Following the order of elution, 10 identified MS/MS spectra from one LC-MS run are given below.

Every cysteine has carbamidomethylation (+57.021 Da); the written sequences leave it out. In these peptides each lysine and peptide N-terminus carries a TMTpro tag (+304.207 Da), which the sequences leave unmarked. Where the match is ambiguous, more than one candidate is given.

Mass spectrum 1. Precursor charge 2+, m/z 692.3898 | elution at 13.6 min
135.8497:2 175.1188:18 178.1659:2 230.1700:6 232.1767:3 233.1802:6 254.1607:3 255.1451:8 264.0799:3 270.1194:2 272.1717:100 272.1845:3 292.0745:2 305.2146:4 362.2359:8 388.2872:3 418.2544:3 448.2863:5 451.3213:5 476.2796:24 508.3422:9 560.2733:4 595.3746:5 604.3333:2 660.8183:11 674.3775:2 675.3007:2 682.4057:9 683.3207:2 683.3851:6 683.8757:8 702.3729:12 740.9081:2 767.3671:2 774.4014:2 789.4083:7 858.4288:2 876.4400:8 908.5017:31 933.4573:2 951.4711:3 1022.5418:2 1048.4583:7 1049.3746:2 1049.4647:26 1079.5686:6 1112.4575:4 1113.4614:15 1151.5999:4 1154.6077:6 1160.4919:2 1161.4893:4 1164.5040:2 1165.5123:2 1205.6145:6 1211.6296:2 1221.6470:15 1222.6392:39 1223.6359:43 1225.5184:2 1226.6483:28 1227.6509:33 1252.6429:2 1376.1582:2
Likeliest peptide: GNPESSGK
Probability: 0.99
Annotated peaks:
451.3213 y1
508.3422 y2
595.3746 y3
682.4057 y4
908.5017 y6
1022.5418 y7
362.2359 b1
476.2796 b2
702.3729 b4
789.4083 b5
876.4400 b6
933.4573 b7
858.4288 b6-H2O
448.2863 a2
674.3775 a4
683.3851 parent-H2O++
683.8757 parent-NH3++
305.2146 tag ion

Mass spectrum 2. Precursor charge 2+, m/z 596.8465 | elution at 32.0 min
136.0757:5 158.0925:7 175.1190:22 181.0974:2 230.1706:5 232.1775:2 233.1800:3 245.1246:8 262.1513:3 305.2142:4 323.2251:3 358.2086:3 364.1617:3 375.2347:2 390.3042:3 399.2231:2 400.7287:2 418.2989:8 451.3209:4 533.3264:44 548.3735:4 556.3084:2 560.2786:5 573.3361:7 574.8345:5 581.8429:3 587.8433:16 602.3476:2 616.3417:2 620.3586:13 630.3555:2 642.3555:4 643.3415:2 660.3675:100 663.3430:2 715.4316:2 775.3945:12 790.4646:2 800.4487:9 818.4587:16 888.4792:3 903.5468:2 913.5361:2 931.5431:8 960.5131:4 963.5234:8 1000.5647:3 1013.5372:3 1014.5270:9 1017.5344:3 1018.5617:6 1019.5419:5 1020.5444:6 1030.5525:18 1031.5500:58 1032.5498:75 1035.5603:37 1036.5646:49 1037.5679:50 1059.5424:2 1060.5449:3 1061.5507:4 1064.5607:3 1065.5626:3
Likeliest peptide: LDSPTLSR
Probability: 0.99
Annotated peaks:
175.1190 y1
262.1513 y2
375.2347 y3
573.3361 y5
660.3675 y6
775.3945 y7
418.2989 b1
533.3264 b2
620.3586 b3
818.4587 b5
931.5431 b6
158.0925 y1-NH3
245.1246 y2-NH3
358.2086 y3-NH3
556.3084 y5-NH3
642.3555 y6-H2O
643.3415 y6-NH3
602.3476 b3-H2O
800.4487 b5-H2O
913.5361 b6-H2O
1000.5647 b7-H2O
390.3042 a1
790.4646 a5
903.5468 a6
587.8433 parent-H2O++
399.2231 SPTL internal
305.2142 tag ion

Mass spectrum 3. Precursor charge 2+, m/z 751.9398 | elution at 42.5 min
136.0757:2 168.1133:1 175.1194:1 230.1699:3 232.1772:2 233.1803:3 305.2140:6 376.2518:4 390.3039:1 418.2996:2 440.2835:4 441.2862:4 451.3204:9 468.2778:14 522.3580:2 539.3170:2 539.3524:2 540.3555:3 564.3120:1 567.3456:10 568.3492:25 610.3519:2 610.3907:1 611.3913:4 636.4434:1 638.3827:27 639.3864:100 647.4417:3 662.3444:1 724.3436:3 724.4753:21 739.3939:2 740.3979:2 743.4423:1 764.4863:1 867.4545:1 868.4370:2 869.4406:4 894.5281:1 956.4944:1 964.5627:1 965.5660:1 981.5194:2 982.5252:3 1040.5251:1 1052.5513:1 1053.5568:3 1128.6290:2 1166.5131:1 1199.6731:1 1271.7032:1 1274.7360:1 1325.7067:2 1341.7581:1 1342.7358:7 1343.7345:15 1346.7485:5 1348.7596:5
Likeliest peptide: AYAEELAK
Probability: 0.90
Annotated peaks:
451.3204 y1
522.3580 y2
764.4863 y4
964.5627 y6
564.3120 y7++
376.2518 b1
539.3170 b2
610.3519 b3
739.3939 b4
868.4370 b5
981.5194 b6
1052.5513 b7
136.0757 imm(Y)
305.2140 tag ion
965.5660 y6 13C

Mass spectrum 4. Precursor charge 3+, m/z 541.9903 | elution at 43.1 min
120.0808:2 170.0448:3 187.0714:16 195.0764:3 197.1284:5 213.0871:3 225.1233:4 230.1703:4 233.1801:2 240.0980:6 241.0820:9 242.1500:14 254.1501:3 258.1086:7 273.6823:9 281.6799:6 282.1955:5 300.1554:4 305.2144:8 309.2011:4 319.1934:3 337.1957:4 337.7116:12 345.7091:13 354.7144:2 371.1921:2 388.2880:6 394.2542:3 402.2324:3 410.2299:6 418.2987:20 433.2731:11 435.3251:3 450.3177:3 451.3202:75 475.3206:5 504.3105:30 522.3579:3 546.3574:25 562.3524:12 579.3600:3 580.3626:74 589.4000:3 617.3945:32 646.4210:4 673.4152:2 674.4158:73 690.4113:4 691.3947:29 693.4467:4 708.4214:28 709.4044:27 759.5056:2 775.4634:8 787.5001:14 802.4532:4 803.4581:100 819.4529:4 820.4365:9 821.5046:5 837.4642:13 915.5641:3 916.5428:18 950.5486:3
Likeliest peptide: QALGELQEK
Probability: 0.99
Annotated peaks:
451.3202 y1
580.3626 y2
708.4214 y3
354.7144 y3++
821.5046 y4
950.5486 y5
433.2731 b1
504.3105 b2
617.3945 b3
674.4158 b4
803.4581 b5
916.5428 b6
562.3524 y2-H2O
281.6799 y2-H2O++
690.4113 y3-H2O
691.3947 y3-NH3
345.7091 y3-H2O++
589.4000 a3
646.4210 a4
775.4634 a5
187.0714 GE internal
240.0980 QE-H2O internal
242.1500 LQ internal
258.1086 QE internal
300.1554 LGE internal
371.1921 ELQ internal
305.2144 tag ion

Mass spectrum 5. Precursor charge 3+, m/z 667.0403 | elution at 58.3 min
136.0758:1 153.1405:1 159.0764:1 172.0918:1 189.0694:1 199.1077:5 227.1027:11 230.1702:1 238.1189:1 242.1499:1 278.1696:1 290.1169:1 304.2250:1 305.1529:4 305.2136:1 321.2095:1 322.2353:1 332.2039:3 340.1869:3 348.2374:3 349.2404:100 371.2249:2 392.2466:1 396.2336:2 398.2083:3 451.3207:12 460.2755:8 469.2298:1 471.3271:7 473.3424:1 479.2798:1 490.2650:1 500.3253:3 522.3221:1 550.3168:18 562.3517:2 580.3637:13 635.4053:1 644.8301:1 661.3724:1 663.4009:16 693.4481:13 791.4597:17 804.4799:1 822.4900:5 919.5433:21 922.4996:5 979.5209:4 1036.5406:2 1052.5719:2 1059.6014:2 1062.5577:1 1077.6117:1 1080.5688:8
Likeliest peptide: SSAIQMGTPELEK
Probability: 0.99
Annotated peaks:
451.3207 y1
580.3637 y2
693.4481 y3
822.4900 y4
919.5433 y5
460.2755 y5++
1077.6117 y7
392.2466 b1
479.2798 b2
550.3168 b3
663.4009 b4
791.4597 b5
922.4996 b6
979.5209 b7
1080.5688 b8
562.3517 y2-H2O
804.4799 y4-H2O
1059.6014 y7-H2O
1062.5577 b8-H2O
522.3221 a3
635.4053 a4
1052.5719 a8
159.0764 SA internal
189.0694 MG internal
199.1077 TP internal
227.1027 PE internal
242.1499 IQ internal
290.1169 MGT internal
340.1869 PEL internal
469.2298 PELE internal
305.2136 tag ion

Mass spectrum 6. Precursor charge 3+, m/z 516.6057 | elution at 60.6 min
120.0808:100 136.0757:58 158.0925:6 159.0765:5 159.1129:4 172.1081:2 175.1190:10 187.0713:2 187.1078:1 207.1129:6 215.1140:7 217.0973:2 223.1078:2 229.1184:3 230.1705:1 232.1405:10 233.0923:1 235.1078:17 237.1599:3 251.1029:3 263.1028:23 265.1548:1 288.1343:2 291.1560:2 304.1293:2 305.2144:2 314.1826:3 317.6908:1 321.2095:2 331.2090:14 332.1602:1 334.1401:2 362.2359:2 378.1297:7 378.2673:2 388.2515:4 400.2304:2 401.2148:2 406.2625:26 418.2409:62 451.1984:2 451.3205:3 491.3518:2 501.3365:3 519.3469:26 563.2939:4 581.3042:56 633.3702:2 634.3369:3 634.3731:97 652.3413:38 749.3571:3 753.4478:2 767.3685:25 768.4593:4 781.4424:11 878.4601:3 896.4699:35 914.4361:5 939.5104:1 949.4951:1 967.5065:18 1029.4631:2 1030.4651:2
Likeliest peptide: TIDFDAYSVGR
Probability: 0.99
Annotated peaks:
175.1190 y1
232.1405 y2
331.2090 y3
418.2409 y4
581.3042 y5
291.1560 y5++
652.3413 y6
767.3685 y7
914.4361 y8
1029.4631 y9
406.2625 b1
519.3469 b2
634.3731 b3
781.4424 b4
896.4699 b5
967.5065 b6
158.0925 y1-NH3
215.1140 y2-NH3
314.1826 y3-NH3
400.2304 y4-H2O
401.2148 y4-NH3
563.2939 y5-H2O
634.3369 y6-H2O
749.3571 y7-H2O
501.3365 b2-H2O
878.4601 b5-H2O
949.4951 b6-H2O
378.2673 a1
491.3518 a2
753.4478 a4
939.5104 a6
159.0765 DA-CO internal
159.1129 SV-CO internal
187.0713 DA internal
187.1078 SV internal
207.1129 AY-CO internal
223.1078 YS-CO internal
229.1184 ID internal
233.0923 YS-H2O internal
235.1078 AY internal
251.1029 YS internal
263.1028 DF internal
334.1401 FDA internal
378.1297 DFD internal
120.0808 imm(F)
136.0757 imm(Y)
305.2144 tag ion
1030.4651 y9 13C

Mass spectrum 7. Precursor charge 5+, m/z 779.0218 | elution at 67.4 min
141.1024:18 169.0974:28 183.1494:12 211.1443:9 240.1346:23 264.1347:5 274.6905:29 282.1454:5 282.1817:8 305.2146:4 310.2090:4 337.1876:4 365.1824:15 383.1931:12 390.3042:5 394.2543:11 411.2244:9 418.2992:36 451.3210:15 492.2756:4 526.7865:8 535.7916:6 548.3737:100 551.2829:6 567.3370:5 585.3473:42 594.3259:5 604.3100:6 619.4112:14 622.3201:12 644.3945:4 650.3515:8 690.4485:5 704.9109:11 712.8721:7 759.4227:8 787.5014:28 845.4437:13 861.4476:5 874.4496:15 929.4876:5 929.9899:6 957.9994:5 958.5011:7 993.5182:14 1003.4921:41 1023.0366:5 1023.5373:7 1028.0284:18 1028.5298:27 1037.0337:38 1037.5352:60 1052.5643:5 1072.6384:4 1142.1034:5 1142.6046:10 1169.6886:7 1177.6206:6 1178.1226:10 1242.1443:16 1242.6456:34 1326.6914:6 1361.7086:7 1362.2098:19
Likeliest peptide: LPEDDEPPARPPAPAGASPLAEPAAPPSTPAAPK
Probability: 0.99
Annotated peaks:
451.3210 y1
548.3737 y2
274.6905 y2++
619.4112 y3
310.2090 y3++
690.4485 y4
787.5014 y5
394.2543 y5++
1072.6384 y8
1169.6886 y9
585.3473 y9++
704.9109 y12++
418.2992 b1
644.3945 b3
759.4227 b4
874.4496 b5
1003.4921 b6
712.8721 b10++
845.4437 b13++
929.4876 b15++
957.9994 b16++
993.5182 b17++
1037.0337 b18++
1142.1034 b20++
1177.6206 b21++
1242.1443 b22++
1361.7086 b25++
1028.0284 b18-H2O++
1028.5298 b18-NH3++
390.3042 a1
141.1024 PA-CO internal
169.0974 PA internal
183.1494 PL-CO internal
211.1443 PL internal
240.1346 APA internal
264.1347 PPS-H2O internal
282.1454 PPS internal
282.1817 PLA internal
337.1876 PAPA internal
383.1931 PPST internal
411.2244 PLAE internal
551.2829 PPSTPA internal
305.2146 tag ion
929.9899 b15++ 13C
958.5011 b16++ 13C
1037.5352 b18++ 13C
1142.6046 b20++ 13C
1178.1226 b21++ 13C
1242.6456 b22++ 13C
1362.2098 b25++ 13C

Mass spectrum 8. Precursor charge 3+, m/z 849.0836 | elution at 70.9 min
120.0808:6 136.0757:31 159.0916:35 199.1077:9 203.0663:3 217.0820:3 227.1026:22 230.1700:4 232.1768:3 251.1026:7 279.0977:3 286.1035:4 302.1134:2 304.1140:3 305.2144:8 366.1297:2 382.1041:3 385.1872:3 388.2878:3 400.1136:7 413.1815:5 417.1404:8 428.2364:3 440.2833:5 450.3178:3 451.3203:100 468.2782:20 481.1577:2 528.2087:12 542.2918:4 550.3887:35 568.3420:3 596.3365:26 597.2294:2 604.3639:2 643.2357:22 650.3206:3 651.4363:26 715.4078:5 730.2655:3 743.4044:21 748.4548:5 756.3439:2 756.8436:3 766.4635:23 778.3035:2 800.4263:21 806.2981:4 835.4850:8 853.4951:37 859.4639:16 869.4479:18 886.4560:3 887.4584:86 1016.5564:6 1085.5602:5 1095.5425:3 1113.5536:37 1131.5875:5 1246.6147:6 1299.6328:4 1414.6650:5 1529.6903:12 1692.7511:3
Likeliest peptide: YQFGSPEWDDYSDTVK
Probability: 0.99
Annotated peaks:
451.3203 y1
550.3887 y2
651.4363 y3
766.4635 y4
853.4951 y5
1016.5564 y6
1131.5875 y7
1246.6147 y8
468.2782 b1
596.3365 b2
743.4044 b3
800.4263 b4
887.4584 b5
1113.5536 b7
1299.6328 b8
1414.6650 b9
1529.6903 b10
1692.7511 b11
748.4548 y4-H2O
835.4850 y5-H2O
869.4479 b5-H2O
1095.5425 b7-H2O
440.2833 a1
568.3420 a2
715.4078 a3
859.4639 a5
1085.5602 a7
199.1077 PE-CO internal
203.0663 SD internal
217.0820 DT internal
227.1026 PE internal
251.1026 YS internal
279.0977 DY internal
286.1035 SDT-H2O internal
302.1134 WD internal
304.1140 SDT internal
366.1297 DYS internal
413.1815 PEW internal
417.1404 WDD internal
481.1577 DDYS internal
528.2087 PEWD internal
643.2357 PEWDD internal
806.2981 PEWDDY internal
120.0808 imm(F)
136.0757 imm(Y)
159.0916 imm(W)
305.2144 tag ion

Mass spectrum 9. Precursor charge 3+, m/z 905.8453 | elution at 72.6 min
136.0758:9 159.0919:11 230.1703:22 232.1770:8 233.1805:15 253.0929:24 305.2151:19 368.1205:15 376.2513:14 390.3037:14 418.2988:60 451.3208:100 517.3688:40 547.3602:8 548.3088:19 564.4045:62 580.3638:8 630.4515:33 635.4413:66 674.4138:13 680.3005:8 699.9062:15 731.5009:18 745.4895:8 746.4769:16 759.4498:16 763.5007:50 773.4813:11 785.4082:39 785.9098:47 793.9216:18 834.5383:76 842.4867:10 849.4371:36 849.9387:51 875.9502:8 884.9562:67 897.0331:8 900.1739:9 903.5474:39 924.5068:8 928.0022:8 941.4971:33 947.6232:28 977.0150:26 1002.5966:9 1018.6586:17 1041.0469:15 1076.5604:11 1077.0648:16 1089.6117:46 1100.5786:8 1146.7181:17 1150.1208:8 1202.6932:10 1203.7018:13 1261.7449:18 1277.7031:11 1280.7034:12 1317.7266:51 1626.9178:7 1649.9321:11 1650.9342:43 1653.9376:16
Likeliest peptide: IVITGDADIDHDQALAQAIK
Probability: 0.99
Annotated peaks:
451.3208 y1
564.4045 y2
635.4413 y3
763.5007 y4
834.5383 y5
947.6232 y6
1018.6586 y7
1146.7181 y8
1261.7449 y9
699.9062 y10++
1626.9178 y12
418.2988 b1
517.3688 b2
630.4515 b3
731.5009 b4
903.5474 b6
1089.6117 b8
1202.6932 b9
1317.7266 b10
785.4082 b12++
849.4371 b13++
884.9562 b14++
941.4971 b15++
977.0150 b16++
1041.0469 b17++
1076.5604 b18++
745.4895 y4-H2O
746.4769 y4-NH3
875.9502 b14-H2O++
390.3037 a1
900.1739 parent-NH3+++
253.0929 DH internal
368.1205 DHD internal
305.2151 tag ion
785.9098 b12++ 13C
849.9387 b13++ 13C
1077.0648 b18++ 13C
1203.7018 b9 13C

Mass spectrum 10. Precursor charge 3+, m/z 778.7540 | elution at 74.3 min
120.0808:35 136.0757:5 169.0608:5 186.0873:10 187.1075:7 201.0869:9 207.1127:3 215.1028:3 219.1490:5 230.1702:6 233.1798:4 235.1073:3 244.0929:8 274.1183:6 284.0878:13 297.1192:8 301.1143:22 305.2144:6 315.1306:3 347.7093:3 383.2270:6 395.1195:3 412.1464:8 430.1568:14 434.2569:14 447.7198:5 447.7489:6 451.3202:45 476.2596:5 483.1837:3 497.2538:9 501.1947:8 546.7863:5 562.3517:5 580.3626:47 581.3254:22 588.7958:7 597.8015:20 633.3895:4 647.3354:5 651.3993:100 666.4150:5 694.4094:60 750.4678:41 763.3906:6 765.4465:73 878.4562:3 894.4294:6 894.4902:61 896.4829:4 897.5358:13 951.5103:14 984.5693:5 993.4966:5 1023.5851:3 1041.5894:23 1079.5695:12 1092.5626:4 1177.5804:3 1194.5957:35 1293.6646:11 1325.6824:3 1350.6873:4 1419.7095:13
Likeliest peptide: EFLAEGQDVGSFVAEK
Probability: 0.99
Annotated peaks:
451.3202 y1
580.3626 y2
651.3993 y3
750.4678 y4
897.5358 y5
984.5693 y6
1041.5894 y7
434.2569 b1
581.3254 b2
694.4094 b3
765.4465 b4
894.4902 b5
951.5103 b6
1079.5695 b7
1194.5957 b8
1293.6646 b9
1350.6873 b10
562.3517 y2-H2O
633.3895 y3-H2O
1023.5851 y7-H2O
1419.7095 b11-H2O
666.4150 a3
186.0873 GQ internal
187.1075 DV-CO internal
201.0869 AE internal
207.1127 SF-CO internal
215.1028 DV internal
235.1073 SF internal
244.0929 QD internal
297.1192 EGQ-H2O internal
301.1143 GQD internal
315.1306 EGQ internal
430.1568 EGQD internal
120.0808 imm(F)
305.2144 tag ion

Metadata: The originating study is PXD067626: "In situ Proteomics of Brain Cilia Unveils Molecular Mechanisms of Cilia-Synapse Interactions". The sample was prepared from Mus musculus. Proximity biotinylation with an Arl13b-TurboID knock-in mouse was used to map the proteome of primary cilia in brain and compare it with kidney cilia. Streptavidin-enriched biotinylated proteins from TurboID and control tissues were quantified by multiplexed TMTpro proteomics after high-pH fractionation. Sample details: extract: streptavidin-enriched biotinylated proteins; fraction: fraction 5. Digestion of the proteins employed trypsin. Fragmentation type: HCD.